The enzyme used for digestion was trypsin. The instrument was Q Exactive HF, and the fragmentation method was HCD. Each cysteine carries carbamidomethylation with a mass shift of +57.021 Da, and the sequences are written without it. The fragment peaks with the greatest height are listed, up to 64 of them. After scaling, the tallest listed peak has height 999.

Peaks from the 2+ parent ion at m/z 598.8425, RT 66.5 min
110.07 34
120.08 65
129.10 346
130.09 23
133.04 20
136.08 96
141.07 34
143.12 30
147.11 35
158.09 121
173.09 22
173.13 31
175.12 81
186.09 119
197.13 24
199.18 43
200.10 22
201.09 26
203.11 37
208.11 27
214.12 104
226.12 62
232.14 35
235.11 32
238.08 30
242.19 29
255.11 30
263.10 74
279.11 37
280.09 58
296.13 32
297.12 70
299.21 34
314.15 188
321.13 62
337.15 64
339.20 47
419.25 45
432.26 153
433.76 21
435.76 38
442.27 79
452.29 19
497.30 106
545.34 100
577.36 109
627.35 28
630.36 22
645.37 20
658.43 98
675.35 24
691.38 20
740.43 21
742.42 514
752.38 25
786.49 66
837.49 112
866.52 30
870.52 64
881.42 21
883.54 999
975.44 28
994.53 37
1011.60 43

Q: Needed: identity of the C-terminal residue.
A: Arginine, i.e. R.

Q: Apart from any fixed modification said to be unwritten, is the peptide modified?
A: None.

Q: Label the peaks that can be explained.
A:
y1 175.12
y2 232.14
y4 432.26
y5 545.34
y6 658.43
y7 786.49
y8 883.54
y8++ 442.27
y9 1011.60
b2 186.09
b3 314.15
y8-NH3++ 433.76
y9-H2O++ 497.30
b3-H2O 296.13
b3-NH3 297.12
a2 158.09
AQ internal 200.10
QP internal 226.12
PQL internal 339.20
PQLI internal 452.29

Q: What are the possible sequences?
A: NAQPQLISLGR
Estimated probability: 99%

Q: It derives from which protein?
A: Basement membrane-specific heparan sulfate proteoglycan core protein (GEV33_012193, A0A8J6HA11), residues 994 to 1004.

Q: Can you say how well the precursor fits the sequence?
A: That is an error of +2.6 ppm, since the calculated m/z is 598.8409.

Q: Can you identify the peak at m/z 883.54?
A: m/z 883.54 is y8: the last 8 residues (PQLISLGR), charge 1+.

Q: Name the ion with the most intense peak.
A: Peak m/z 883.54 -> y8: the last 8 residues (PQLISLGR), charge 1+.